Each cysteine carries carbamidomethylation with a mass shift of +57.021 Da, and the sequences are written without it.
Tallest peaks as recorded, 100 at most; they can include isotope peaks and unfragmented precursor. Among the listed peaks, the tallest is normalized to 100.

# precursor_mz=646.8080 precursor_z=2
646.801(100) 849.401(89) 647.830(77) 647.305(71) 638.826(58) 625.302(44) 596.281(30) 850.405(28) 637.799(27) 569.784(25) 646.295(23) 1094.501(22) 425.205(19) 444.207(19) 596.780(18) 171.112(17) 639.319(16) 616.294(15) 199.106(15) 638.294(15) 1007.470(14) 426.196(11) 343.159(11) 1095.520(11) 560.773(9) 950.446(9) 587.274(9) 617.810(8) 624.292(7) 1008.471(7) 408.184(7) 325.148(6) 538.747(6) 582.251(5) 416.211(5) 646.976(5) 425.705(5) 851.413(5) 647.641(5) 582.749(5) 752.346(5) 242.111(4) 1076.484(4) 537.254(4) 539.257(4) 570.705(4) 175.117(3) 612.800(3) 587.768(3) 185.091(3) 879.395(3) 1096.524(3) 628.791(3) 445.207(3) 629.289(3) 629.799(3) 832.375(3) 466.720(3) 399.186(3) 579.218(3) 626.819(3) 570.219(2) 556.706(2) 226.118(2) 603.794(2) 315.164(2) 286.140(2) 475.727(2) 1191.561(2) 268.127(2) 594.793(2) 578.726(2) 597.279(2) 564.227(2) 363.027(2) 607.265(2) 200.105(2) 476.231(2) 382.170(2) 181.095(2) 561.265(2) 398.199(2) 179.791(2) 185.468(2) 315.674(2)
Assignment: TPSGTPQSSTSSR, high
Modifications: none
Error: +0.8 ppm
Bond coverage: 9 of 12
Measured neutral mass: 1291.601 Da
Ion assignments: 171.112: a2, 175.117: y1, 181.095: b2-H2O, 185.091: int(PS), 199.106: b2, 226.118: int(PQ), 242.111: int(PSG), 268.127: b3-H2O, 286.140: b3, 315.164: a4, 325.148: b4-H2O, 343.159: b4, 416.211: a5, 425.205: y8²⁺, 425.705: y8²⁺ M+1, 426.196: b5-H2O, 444.207: b5, 445.207: b5 M+1, 466.720: y9-H2O²⁺, 475.727: y9²⁺, 476.231: y9²⁺ M+1, 537.254: y5, 538.747: y11-H2O²⁺, 587.274: y12-H2O²⁺, 587.768: y12-NH3²⁺, 596.281: y12²⁺, 596.780: y12²⁺ M+1, 597.279: y12²⁺ M+2, 607.265: y6-NH3, 624.292: y6, 637.799: parent-H2O²⁺, 646.801: parent²⁺, 647.305: parent²⁺ M+1, 752.346: y7, 832.375: y8-NH3, 849.401: y8, 850.405: y8 M+1, 851.413: y8 M+2, 950.446: y9, 1007.470: y10, 1008.471: y10 M+1, 1076.484: y11-H2O, 1094.501: y11, 1191.561: y12

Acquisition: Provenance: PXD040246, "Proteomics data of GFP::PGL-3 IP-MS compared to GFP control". Taxonomy: Caenorhabditis elegans. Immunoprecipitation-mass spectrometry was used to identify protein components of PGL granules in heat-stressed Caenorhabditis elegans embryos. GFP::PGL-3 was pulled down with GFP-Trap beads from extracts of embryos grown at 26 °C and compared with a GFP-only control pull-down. Enzyme used for proteolysis: trypsin. Instrument = Orbitrap Exploris 480; fragmentation = HCD.